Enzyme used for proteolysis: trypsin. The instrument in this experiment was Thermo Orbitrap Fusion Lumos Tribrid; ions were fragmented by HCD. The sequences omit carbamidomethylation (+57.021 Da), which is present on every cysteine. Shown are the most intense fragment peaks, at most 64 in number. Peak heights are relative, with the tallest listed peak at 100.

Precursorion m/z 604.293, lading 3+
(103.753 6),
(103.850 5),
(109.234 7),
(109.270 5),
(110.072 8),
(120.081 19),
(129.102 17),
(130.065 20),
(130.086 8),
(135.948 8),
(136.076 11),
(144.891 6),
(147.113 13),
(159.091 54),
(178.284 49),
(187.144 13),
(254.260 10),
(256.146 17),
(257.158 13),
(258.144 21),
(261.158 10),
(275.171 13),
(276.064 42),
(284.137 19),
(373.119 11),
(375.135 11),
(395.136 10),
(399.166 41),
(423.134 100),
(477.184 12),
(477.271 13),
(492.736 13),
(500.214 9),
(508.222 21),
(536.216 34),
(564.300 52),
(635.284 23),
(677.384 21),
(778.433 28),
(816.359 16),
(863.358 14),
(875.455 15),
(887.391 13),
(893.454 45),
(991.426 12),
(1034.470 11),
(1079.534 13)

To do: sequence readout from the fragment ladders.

Charge 3+ and m/z 604.293 put the neutral mass of the precursor at 1809.857 Da.

In the y series, reading runs from the C-terminus and begins at water plus a proton (19.018):
y1 147.113: +128.095 = K
y2 275.171: +128.058 = Q
y4 477.271: +202.100 = maybe T + T
y5 564.300: +87.029 = S
y6 677.384: +113.084 = L/I
y7 778.433: +101.049 = T
y8 893.454: +115.021 = D
y9 1079.534: +186.080 = W
Step from the last y ion to MH+: 731.33 = residues not identified by this step

The b series goes from the N-terminus, and its starting value is a proton (1.007):
b2 276.064: +275.057 = a mass that would fit C(+57.02) + D
b3 423.134: +147.070 = F
b4 536.216: +113.082 = L/I
b5 635.284: +99.068 = V

Between the cleavages of b 635.284 and y 1079.534, by the precursor mass: 97.05 = P

Reading, N- to C-terminus: [275.057 Da]FLVPWDTLS[202.100 Da]QK (unresolved stretches are given as masses). Each L may be isoleucine.

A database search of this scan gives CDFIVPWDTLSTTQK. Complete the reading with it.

C(cam)D weighs 275.058, for the gap of 275.057.
TT weighs 202.095, for the gap of 202.100.
Whole peptide: calculated 1809.861 Da, measured 1809.857.

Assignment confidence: very strong
Fragment ions:
- 120.081: imm(F)
- 129.102: y1-H2O
- 130.086: y1-NH3
- 147.113: y1
- 159.091: imm(W)
- 256.146: PW-CO internal
- 258.144: y2-NH3
- 261.158: FI internal
- 275.171: y2
- 276.064: b2
- 284.137: PW internal
- 395.136: a3
- 399.166: PWD internal
- 423.134: b3
- 477.271: y4
- 500.214: PWDT internal
- 508.222: a4
- 536.216: b4
- 564.300: y5
- 635.284: b5
- 677.384: y6
- 778.433: y7
- 875.455: y8-H2O
- 893.454: y8
- 1079.534: y9